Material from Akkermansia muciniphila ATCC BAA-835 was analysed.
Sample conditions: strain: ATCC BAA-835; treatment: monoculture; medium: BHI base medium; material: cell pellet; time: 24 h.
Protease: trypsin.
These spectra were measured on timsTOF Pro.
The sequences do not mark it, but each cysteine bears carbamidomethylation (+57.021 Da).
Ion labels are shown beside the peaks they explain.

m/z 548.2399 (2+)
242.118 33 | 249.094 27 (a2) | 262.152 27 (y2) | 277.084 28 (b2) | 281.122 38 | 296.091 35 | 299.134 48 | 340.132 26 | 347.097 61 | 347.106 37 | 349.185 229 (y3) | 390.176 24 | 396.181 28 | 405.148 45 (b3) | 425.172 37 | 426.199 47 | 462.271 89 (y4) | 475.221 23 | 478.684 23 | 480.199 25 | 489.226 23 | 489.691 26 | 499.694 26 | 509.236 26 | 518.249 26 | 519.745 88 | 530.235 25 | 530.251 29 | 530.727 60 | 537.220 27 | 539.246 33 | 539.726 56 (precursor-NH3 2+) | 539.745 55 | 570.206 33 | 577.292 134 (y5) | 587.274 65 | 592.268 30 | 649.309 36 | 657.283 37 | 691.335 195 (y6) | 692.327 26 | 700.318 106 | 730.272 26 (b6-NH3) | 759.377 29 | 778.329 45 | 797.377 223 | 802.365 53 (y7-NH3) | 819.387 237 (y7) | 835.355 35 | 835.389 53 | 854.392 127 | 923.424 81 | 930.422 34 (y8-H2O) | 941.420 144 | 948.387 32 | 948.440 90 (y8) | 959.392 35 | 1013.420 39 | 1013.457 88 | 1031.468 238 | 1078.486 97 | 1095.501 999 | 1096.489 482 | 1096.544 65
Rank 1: M[Oxidation]EQNDISSR
P(correct): 99%
PTMs: oxidation on M1
Calculated monoisotopic mass: 1094.4662 Da
Precursor mass error: -0.9 ppm
Share of listed intensity explained: 24%
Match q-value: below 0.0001
Taxon: Akkermansia muciniphila
Neutral mass: 1094.465 Da
Residues whose order the peaks leave open: S8-R9